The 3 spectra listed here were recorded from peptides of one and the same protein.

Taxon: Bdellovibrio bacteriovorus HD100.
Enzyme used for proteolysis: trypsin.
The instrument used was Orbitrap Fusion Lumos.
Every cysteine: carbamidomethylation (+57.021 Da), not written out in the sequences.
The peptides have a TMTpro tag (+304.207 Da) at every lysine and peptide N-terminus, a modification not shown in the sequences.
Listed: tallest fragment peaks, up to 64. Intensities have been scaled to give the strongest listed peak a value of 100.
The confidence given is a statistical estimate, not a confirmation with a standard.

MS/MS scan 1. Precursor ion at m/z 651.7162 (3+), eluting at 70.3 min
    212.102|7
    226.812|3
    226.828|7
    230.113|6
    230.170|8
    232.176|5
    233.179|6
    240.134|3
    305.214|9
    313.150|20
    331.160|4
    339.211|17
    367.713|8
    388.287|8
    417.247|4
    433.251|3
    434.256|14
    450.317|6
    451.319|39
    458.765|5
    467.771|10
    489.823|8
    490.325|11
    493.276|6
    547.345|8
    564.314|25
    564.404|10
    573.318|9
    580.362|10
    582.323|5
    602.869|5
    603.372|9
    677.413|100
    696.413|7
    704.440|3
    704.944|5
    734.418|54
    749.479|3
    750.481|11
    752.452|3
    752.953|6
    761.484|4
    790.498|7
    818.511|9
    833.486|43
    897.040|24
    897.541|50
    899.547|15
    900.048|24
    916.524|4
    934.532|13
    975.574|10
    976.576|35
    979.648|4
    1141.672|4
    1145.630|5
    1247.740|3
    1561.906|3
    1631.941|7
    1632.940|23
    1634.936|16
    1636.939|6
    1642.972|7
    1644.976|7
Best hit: GMALGVTQTLPEK - high, 99%
Marked peaks:
    212.102|7 (unknown)
    226.812|3 (unknown)
    226.828|7 (unknown)
    230.113|6 (unknown)
    230.170|8 (unknown)
    232.176|5 (unknown)
    233.179|6 (unknown)
    240.134|3 (unknown)
    305.214|9 (intact tag)
    313.150|20 (int TQT-18)
    331.160|4 (int TQT)
    339.211|17 (y3^2)
    367.713|8 (unknown)
    388.287|8 (unknown)
    417.247|4 (unknown)
    433.251|3 (unknown)
    434.256|14 (unknown)
    450.317|6 (unknown)
    451.319|39 (y1)
    458.765|5 (unknown)
    467.771|10 (unknown)
    489.823|8 (unknown)
    490.325|11 (unknown)
    493.276|6 (b2)
    547.345|8 (unknown)
    564.314|25 (b3)
    564.404|10 (unknown)
    573.318|9 (unknown)
    580.362|10 (y2)
    582.323|5 (unknown)
    602.869|5 (unknown)
    603.372|9 (unknown)
    677.413|100 (y3)
    696.413|7 (unknown)
    704.440|3 (unknown)
    704.944|5 (unknown)
    734.418|54 (b5)
    749.479|3 (unknown)
    750.481|11 (unknown)
    752.452|3 (unknown)
    752.953|6 (unknown)
    761.484|4 (unknown)
    790.498|7 (y4)
    818.511|9 (unknown)
    833.486|43 (b6)
    897.040|24 (unknown)
    897.541|50 (unknown)
    899.547|15 (unknown)
    900.048|24 (unknown)
    916.524|4 (b7-18)
    934.532|13 (b7)
    975.574|10 (unknown)
    976.576|35 (unknown)
    979.648|4 (unknown)
    1141.672|4 (unknown)
    1145.630|5 (b9-18)
    1247.740|3 (unknown)
    1561.906|3 (unknown)
    1631.941|7 (unknown)
    1632.940|23 (unknown)
    1634.936|16 (unknown)
    1636.939|6 (unknown)
    1642.972|7 (unknown)
    1644.976|7 (unknown)

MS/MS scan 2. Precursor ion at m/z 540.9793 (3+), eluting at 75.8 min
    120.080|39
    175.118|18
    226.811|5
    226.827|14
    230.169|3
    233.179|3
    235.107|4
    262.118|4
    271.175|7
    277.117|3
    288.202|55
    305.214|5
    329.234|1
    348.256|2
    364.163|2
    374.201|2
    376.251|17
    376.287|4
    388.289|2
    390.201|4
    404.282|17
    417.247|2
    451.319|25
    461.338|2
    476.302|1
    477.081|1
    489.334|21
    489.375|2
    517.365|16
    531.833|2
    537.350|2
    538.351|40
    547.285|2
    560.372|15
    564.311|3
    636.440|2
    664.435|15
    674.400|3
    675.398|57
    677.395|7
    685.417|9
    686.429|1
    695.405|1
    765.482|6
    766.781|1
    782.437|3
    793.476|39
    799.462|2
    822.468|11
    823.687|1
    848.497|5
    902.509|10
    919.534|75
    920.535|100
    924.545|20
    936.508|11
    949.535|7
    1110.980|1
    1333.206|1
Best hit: AIADFNFSK - high, 99%
Marked peaks:
    120.080|39 (Imm-F)
    175.118|18 (unknown)
    226.811|5 (unknown)
    226.827|14 (unknown)
    230.169|3 (unknown)
    233.179|3 (unknown)
    235.107|4 (unknown)
    262.118|4 (unknown)
    271.175|7 (unknown)
    277.117|3 (unknown)
    288.202|55 (unknown)
    305.214|5 (intact tag)
    329.234|1 (unknown)
    348.256|2 (a1)
    364.163|2 (unknown)
    374.201|2 (unknown)
    376.251|17 (b1)
    376.287|4 (unknown)
    388.289|2 (unknown)
    390.201|4 (unknown)
    404.282|17 (unknown)
    417.247|2 (unknown)
    451.319|25 (y1)
    461.338|2 (a2)
    476.302|1 (unknown)
    477.081|1 (unknown)
    489.334|21 (b2)
    489.375|2 (unknown)
    517.365|16 (unknown)
    531.833|2 (unknown)
    537.350|2 (unknown)
    538.351|40 (y2)
    547.285|2 (unknown)
    560.372|15 (b3)
    564.311|3 (unknown)
    636.440|2 (unknown)
    664.435|15 (unknown)
    674.400|3 (unknown)
    675.398|57 (b4)
    677.395|7 (unknown)
    685.417|9 (y3)
    686.429|1 (unknown)
    695.405|1 (unknown)
    765.482|6 (unknown)
    766.781|1 (unknown)
    782.437|3 (y4-17)
    793.476|39 (unknown)
    799.462|2 (y4)
    822.468|11 (b5)
    823.687|1 (unknown)
    848.497|5 (unknown)
    902.509|10 (unknown)
    919.534|75 (unknown)
    920.535|100 (unknown)
    924.545|20 (unknown)
    936.508|11 (b6)
    949.535|7 (unknown)
    1110.980|1 (unknown)
    1333.206|1 (unknown)

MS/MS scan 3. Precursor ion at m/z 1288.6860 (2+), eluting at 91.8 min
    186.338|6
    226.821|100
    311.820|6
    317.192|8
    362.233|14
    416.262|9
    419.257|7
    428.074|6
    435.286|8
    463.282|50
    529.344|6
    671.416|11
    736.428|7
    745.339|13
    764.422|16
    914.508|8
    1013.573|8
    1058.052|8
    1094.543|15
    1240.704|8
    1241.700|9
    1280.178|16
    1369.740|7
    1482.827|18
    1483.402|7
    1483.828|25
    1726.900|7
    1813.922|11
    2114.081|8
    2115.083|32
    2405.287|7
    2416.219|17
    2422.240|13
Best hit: GTPGFSGADLENLVNEAALVAAR - high, 99%
Marked peaks:
    186.338|6 (unknown)
    226.821|100 (unknown)
    311.820|6 (unknown)
    317.192|8 (y3)
    362.233|14 (b1)
    416.262|9 (y4)
    419.257|7 (unknown)
    428.074|6 (unknown)
    435.286|8 (a2)
    463.282|50 (b2)
    529.344|6 (y5)
    671.416|11 (y7)
    736.428|7 (a5)
    745.339|13 (unknown)
    764.422|16 (b5)
    914.508|8 (y9)
    1013.573|8 (y10)
    1058.052|8 (unknown)
    1094.543|15 (b9)
    1240.704|8 (y12)
    1241.700|9 (y12 M+1)
    1280.178|16 (precursor-17^2)
    1369.740|7 (y13)
    1482.827|18 (y14)
    1483.402|7 (unknown)
    1483.828|25 (y14 M+1)
    1726.900|7 (unknown)
    1813.922|11 (unknown)
    2114.081|8 (y21)
    2115.083|32 (unknown)
    2405.287|7 (unknown)
    2416.219|17 (unknown)
    2422.240|13 (unknown)

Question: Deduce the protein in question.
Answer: ATP-dependent zinc metalloprotease FtsH 1 (ftsH1, Q6MLS7).

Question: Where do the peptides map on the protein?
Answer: AIADFNFSK (32-40), GTPGFSGADLENLVNEAALVAAR (363-385), GMALGVTQTLPEK (451-463).

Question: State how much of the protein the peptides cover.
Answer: Coverage: 45 of 645 residues, 7%.